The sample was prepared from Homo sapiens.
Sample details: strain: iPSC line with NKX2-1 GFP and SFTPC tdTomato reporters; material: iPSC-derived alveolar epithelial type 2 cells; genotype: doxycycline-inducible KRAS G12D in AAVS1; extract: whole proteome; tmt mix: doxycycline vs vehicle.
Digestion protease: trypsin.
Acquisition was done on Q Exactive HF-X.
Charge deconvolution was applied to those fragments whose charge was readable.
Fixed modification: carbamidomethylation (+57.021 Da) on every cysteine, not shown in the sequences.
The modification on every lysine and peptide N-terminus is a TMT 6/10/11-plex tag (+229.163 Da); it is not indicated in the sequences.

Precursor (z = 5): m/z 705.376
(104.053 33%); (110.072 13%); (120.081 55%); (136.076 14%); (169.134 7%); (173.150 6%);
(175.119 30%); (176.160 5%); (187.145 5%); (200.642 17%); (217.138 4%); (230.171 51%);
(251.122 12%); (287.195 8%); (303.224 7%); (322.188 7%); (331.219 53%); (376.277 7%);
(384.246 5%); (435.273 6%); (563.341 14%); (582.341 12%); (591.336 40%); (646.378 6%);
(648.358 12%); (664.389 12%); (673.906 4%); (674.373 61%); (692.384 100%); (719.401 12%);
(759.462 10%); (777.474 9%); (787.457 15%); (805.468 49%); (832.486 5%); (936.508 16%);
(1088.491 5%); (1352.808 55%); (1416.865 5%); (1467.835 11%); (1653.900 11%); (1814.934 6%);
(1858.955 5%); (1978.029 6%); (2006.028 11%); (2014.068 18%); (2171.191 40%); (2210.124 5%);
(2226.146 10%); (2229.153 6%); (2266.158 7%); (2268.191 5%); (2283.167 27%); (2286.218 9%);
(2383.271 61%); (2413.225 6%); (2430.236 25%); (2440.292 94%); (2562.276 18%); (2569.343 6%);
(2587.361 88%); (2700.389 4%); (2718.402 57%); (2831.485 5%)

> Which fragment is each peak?
175.12 (y1), 322.19 (y2), 435.27 (y3), 582.34 (y4), 719.40 (y5), 832.49 (y6), 1352.81 (y8), 1467.84 (y9), 1653.90 (y11), 2171.19 (y13), 2286.22 (y14), 2383.27 (y15), 2440.29 (y16), 2587.36 (y17), 2718.40 (y18), 2831.49 (y19), 331.22 (b1), 591.34 (b3), 692.38 (b4), 805.47 (b5), 936.51 (b6), 2268.19 (y14-H2O), 2569.34 (y17-H2O), 2700.39 (y18-H2O), 674.37 (b4-H2O), 787.46 (b5-H2O), 303.22 (a1), 563.34 (a3), 664.39 (a4), 777.47 (a5), 104.05 (immonium M), 110.07 (immonium H), 120.08 (immonium F), 136.08 (immonium Y), 230.17 (intact tag)

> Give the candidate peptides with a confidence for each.
TPYTIMFGPDKCGEDYKLHFIFR, very high